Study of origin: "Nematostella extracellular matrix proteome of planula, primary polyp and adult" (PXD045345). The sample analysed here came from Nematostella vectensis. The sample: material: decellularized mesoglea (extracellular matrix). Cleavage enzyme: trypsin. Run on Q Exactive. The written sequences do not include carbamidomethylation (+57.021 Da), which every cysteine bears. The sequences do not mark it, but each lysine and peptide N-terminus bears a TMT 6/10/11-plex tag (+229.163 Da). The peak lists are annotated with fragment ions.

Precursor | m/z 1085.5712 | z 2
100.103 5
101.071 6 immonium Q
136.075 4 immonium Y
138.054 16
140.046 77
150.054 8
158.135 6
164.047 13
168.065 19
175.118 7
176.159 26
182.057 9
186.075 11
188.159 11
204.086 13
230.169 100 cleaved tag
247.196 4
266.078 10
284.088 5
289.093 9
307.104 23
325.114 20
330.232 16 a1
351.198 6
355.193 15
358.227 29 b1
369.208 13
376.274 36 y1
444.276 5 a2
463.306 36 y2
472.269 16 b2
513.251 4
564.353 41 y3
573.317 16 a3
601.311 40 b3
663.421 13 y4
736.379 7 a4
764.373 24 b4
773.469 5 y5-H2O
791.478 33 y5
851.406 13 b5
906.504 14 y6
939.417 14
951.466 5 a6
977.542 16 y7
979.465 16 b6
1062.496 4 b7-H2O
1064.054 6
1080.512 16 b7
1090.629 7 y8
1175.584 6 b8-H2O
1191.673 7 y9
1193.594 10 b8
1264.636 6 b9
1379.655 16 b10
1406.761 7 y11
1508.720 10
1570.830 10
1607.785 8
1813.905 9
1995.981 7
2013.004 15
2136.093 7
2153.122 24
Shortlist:
#1 QNEYSQTLADQVTSK, probability 0.99
Modified residues: only the fixed ones | Elemental formula: C87[13C]8H154N22[15N]2O33 | Mass error: -1.9 ppm | Share of listed intensity explained: 56% | Backbone bonds with an ion: 14 of 14 | Species: Nematostella vectensis